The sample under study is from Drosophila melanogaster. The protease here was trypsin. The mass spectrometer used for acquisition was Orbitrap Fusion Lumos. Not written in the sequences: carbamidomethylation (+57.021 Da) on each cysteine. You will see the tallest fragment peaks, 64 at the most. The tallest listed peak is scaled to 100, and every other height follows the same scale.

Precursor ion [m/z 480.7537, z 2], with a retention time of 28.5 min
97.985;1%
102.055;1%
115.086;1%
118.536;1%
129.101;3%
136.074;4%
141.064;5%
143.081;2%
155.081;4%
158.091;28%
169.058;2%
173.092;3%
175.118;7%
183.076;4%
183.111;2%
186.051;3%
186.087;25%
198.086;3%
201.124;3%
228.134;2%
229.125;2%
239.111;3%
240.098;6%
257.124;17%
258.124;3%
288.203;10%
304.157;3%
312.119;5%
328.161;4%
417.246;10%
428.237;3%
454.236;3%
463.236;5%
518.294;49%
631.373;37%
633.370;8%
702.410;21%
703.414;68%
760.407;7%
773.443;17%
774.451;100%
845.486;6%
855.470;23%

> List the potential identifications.
- EAELTLER: 0.99

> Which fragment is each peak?
* 175.12 = y1+
* 304.16 = y2+
* 417.25 = y3+
* 518.29 = y4+
* 631.37 = y5+
* 760.41 = y6+
* 158.09 = y1-NH3+
* 183.08 = b2-H2O+
* 312.12 = b3-H2O+
* 102.06 = a1+
* 173.09 = a2+

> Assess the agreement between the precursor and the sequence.
The expected m/z is 480.7535, making the error +0.5 ppm.

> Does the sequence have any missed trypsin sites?
None were missed.

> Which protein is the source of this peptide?
FK506-binding protein 59 (Fkbp59, Q9VL78), residues 426 to 433.

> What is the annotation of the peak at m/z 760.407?
It is y6+ at m/z 760.407: the last 6 residues (ELTLER), charge 1+.